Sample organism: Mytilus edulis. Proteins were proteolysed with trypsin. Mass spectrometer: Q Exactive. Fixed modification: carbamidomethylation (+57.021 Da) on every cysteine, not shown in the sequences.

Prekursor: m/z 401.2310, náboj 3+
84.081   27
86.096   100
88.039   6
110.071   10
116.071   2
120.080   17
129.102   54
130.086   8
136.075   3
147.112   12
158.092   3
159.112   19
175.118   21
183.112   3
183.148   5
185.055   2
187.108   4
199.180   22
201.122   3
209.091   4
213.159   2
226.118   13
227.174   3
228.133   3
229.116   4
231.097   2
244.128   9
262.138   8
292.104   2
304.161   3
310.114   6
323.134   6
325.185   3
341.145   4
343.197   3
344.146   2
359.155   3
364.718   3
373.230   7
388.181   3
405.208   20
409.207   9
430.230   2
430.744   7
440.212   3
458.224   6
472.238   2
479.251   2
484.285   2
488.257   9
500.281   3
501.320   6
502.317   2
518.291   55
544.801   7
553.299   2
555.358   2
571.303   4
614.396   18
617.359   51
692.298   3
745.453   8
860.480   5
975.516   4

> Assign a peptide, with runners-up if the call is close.
LLDDKVLTER, firm, 99%

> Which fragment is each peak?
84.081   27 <imm(K-17)>
86.096   100 <imm(L/I)>
88.039   6 <imm(D)>
110.071   10 <none>
116.071   2 <none>
120.080   17 <none>
129.102   54 <none>
130.086   8 <none>
136.075   3 <none>
147.112   12 <none>
158.092   3 <y1-17>
159.112   19 <none>
175.118   21 <y1>
183.112   3 <none>
183.148   5 <none>
185.055   2 <none>
187.108   4 <none>
199.180   22 <a2>
201.122   3 <int(LD-28)>
209.091   4 <none>
213.159   2 <int(VL)>
226.118   13 <none>
227.174   3 <b2>
228.133   3 <none>
229.116   4 <int(LD)>
231.097   2 <int(TE)>
244.128   9 <int(DK)>
262.138   8 <none>
292.104   2 <none>
304.161   3 <y2>
310.114   6 <none>
323.134   6 <none>
325.185   3 <none>
341.145   4 <none>
343.197   3 <int(DKV)>
344.146   2 <int(LDD)>
359.155   3 <int(DDK)>
364.718   3 <y6-17^2+>
373.230   7 <y6^2+>
388.181   3 <y3-17>
405.208   20 <y3>
409.207   9 <none>
430.230   2 <none>
430.744   7 <y7^2+>
440.212   3 <none>
458.224   6 <int(DDKV)>
472.238   2 <int(LDDK)>
479.251   2 <y8-18^2+>
484.285   2 <none>
488.257   9 <y8^2+>
500.281   3 <y4-18>
501.320   6 <none>
502.317   2 <none>
518.291   55 <y4>
544.801   7 <y9^2+>
553.299   2 <none>
555.358   2 <none>
571.303   4 <none>
614.396   18 <none>
617.359   51 <y5>
692.298   3 <none>
745.453   8 <y6>
860.480   5 <y7>
975.516   4 <none>